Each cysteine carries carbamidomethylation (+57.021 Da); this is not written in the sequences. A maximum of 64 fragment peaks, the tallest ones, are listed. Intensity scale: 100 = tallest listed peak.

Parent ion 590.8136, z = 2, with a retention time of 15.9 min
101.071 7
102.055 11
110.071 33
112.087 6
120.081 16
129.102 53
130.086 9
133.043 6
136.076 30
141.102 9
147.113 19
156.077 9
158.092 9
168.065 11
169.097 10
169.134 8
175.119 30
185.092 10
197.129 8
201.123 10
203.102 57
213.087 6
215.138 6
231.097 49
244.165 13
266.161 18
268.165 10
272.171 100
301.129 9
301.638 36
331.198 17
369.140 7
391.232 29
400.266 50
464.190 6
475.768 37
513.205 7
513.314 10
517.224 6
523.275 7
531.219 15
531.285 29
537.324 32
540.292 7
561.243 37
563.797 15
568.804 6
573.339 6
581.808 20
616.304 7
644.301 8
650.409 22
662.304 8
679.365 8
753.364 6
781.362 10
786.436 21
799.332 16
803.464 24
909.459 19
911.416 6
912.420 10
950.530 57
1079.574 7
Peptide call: TEFH[Oxidation]IHKPR
Certainty: high
Mods: oxidation on H4; Precursor mass error: -1.9 ppm; Matched intensity: 61%; Backbone bonds with an ion: 8 of 8; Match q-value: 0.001; From protein: Fetuin-B (fetub.L, A0A1L8GA27); Protein's organism: Xenopus laevis; Neutral mass: 1179.613 Da
Ion assignments:
mz,ion
175.12,y(1)
272.17,y(2)
400.27,y(3)
537.32,y(4)
650.41,y(5)
803.46,y(6)
950.53,y(7)
475.77,y(7)^2+
1079.57,y(8)
540.29,y(8)^2+
231.10,b(2)
531.22,b(4)
644.30,b(5)
781.36,b(6)
909.46,b(7)
158.09,y(1)-17
786.44,y(6)-17
531.29,y(8)-18^2+
213.09,b(2)-18
513.21,b(4)-18
203.10,a(2)
616.30,a(5)
753.36,a(6)
581.81,parent-18^2+
266.16,HK internal
301.13,FH[Oxidation] internal
102.06,imm. E
110.07,imm. H
112.09,imm. R-17
120.08,imm. F

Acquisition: Species sampled: Xenopus laevis. The sample: material: calvaria bone (frontoparietal); time: stage NF60 (metamorphic tadpole). Digestion was done with trypsin. MS/MS on Q Exactive HF-X, fragmentation by HCD.